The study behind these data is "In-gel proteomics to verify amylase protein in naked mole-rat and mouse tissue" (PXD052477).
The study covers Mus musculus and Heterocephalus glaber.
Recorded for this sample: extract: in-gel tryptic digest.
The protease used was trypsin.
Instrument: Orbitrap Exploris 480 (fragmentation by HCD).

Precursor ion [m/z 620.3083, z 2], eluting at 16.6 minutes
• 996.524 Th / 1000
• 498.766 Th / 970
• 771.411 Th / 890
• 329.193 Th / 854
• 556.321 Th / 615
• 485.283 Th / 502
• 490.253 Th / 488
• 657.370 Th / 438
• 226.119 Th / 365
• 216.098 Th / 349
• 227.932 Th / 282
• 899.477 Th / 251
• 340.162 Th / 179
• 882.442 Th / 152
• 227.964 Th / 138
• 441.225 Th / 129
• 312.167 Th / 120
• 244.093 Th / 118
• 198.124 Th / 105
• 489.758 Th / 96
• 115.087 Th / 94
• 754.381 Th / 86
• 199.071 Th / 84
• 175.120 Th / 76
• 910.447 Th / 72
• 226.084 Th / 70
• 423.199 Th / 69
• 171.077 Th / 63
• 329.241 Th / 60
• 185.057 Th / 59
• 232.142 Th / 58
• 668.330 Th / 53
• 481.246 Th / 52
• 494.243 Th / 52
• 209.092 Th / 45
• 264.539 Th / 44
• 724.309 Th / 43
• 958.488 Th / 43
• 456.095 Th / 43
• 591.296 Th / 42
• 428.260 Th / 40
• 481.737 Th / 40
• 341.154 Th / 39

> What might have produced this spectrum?
NEPQNTAGVPGR (confidence 99%)

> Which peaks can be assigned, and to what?
y10 996.524
y10 2+ 498.766
y8 771.411
y3 329.193
y6 556.321
y5 485.283
y10-NH3 2+ 490.253
y7 657.370
int PQ 226.119
a2 216.098
y9 899.477
int PQN 340.162
y9-NH3 882.442
y3-NH3 312.167
b2 244.093
int PQ-CO 198.124
y10-H2O 2+ 489.758
y8-NH3 754.381
y1 175.120
b2-H2O 226.084
y2 232.142
y4 428.260

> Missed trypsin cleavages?
Missed sites: 0.